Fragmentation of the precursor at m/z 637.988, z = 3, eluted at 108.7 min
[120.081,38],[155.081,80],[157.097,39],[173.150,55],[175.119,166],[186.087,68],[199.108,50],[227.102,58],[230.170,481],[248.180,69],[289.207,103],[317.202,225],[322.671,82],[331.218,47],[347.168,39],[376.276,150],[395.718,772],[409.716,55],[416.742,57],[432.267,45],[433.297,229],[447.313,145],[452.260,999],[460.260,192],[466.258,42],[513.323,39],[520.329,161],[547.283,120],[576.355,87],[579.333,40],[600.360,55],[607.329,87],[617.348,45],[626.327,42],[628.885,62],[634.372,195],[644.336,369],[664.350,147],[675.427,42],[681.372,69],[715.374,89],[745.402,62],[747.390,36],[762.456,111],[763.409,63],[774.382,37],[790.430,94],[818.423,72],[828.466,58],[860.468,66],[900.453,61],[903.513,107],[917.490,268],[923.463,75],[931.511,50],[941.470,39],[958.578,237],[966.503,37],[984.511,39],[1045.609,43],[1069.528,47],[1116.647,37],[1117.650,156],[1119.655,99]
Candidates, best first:
1. EELNRELGAGQAPSLGDR (confident, 99%)
Modifications: none
Monoisotopic mass: 1910.9446 Da
Share of listed intensity explained: 14%
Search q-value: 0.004
Taxon: Homo sapiens
Neutral mass: 1910.942 Da
Peaks accounted for: 175.12 (y(1)); 322.67 (y(6)++); 347.17 (y(3)); 547.28 (y(5)); 626.33 (y(6)-H2O); 644.34 (y(6)); 715.37 (y(7)); 900.45 (y(9)); 923.46 (b(8)-H2O); 941.47 (b(8)); 1069.53 (b(10))

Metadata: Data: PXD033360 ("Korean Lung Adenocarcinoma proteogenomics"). Sample origin: Homo sapiens. Experimental condition: material: lung tissue; clinical group: never-smoker lung adenocarcinoma without EGFR or ALK alteration; extract: tryptic peptides, high-pH reversed-phase fraction, global proteome; fraction: 19. The protease here was trypsin. Peptides were fragmented with HCD and the spectra were recorded on Q Exactive.